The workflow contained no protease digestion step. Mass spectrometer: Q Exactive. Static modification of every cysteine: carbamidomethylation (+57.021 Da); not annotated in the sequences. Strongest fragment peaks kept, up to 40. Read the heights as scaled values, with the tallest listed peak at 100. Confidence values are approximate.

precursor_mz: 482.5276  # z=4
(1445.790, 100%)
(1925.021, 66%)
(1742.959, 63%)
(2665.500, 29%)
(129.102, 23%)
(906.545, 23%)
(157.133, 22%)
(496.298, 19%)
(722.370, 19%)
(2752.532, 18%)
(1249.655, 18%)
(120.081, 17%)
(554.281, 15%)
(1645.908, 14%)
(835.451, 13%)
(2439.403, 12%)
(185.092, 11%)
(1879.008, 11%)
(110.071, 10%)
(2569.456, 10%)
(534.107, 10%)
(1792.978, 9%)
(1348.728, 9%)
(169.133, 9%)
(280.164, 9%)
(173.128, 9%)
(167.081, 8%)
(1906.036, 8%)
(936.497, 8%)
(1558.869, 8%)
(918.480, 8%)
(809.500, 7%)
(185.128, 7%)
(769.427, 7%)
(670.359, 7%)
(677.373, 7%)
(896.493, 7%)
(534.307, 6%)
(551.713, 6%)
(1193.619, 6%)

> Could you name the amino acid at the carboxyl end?
Residue: arginine (R).

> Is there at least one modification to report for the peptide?
Yes, the peptide carries amidation on the C-terminus.

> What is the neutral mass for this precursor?
Take the m/z, subtract 1.00728, multiply what remains by 4, and you get 1926.081 Da.

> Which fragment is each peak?
y4 496.298; y6 +SS 670.359; y7 +V 769.427; y12 1249.655; y13 +V 1348.728; y14 +P 1445.790; y15 +L 1558.869; y16 +S 1645.908; y17 +P 1742.959; b2 +AL 185.128; a2 157.133; internal-PS-H2O 167.081; internal-PS 185.092; Imm-H 110.071

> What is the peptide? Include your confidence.
* ALPSLPVGSHAKVSSPQPR-(-0.98) 99%

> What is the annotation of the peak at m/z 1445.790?
You are looking at y14 at m/z 1445.790, which corresponds to the last 14 residues (PVGSHAKVSSPQPR), charge 1+.